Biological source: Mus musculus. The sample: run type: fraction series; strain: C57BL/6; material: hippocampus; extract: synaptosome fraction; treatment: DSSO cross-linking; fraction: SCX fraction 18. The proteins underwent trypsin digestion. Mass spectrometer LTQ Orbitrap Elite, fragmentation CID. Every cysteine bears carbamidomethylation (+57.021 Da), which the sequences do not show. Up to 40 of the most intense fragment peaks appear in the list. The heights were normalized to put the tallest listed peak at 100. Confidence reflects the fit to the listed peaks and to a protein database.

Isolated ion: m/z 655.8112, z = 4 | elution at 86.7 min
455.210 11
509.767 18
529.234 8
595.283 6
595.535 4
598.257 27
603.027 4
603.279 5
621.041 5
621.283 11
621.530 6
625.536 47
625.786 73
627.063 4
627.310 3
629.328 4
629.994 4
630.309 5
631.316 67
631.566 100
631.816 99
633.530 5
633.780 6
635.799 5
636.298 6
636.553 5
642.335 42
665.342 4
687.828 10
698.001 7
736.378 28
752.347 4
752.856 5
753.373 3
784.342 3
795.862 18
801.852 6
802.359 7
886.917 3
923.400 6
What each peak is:
y(9)^2	509.767
y(14)^2	736.378
y(18)^3	642.335
y(19)^3	698.001
b(4)	529.234
b(14)^2	801.852
b(5)-H3PO4	598.257
b(8)-H3PO4	923.400
prec-H3PO4^4	631.316
prec-H3PO4^4 isotope	631.566
prec-H3PO4^4 2nd isotope	631.816
b(14)^2 isotope	802.359
Proposed peptide: REQDS(+79.97)PPMKPGALDAIREETGSR - 80%